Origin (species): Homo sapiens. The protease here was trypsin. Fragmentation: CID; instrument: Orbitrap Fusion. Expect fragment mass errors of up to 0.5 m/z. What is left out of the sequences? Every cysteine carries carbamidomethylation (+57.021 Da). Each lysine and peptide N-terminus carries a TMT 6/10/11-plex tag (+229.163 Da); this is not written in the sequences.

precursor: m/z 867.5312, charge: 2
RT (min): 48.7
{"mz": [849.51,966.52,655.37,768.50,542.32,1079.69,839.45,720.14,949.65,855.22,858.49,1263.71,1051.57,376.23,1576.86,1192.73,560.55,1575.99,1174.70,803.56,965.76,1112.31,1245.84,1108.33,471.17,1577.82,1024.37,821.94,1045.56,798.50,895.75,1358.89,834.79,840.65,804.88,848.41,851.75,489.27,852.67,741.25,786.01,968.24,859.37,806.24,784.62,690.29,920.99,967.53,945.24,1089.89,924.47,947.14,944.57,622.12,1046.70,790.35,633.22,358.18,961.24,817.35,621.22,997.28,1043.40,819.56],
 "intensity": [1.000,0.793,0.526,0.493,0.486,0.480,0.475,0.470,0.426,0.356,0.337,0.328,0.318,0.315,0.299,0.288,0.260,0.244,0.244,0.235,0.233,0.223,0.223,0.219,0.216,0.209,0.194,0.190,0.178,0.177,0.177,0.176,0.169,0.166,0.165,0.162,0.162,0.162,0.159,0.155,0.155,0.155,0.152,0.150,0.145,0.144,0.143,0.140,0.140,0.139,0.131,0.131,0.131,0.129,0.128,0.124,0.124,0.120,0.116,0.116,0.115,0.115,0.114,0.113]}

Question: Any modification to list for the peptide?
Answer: No modifications to list.

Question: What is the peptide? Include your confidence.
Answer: {"GALALIYNEALK": "99%"}

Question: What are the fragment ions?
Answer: 358.18 -> b2 | 376.23 -> y1 | 471.17 -> b3 | 489.27 -> y2 | 542.32 -> b4 | 655.37 -> b5 | 768.50 -> b6 | 803.56 -> y5 | 858.49 -> parent-H2O++ | 966.52 -> y6 | 967.53 -> y6 isotope | 1045.56 -> b8 | 1046.70 -> b8 isotope | 1079.69 -> y7 | 1174.70 -> b9 | 1192.73 -> y8 | 1263.71 -> y9 | 1358.89 -> b11 or y10-H2O

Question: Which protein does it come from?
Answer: Protein S100-A6 (S100A6, P06703), residues 78 to 89.

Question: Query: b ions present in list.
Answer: b2, b3, b4, b5, b6, b8 and b9.

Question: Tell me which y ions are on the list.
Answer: y1, y2, y5, y6, y7, y8 and y9.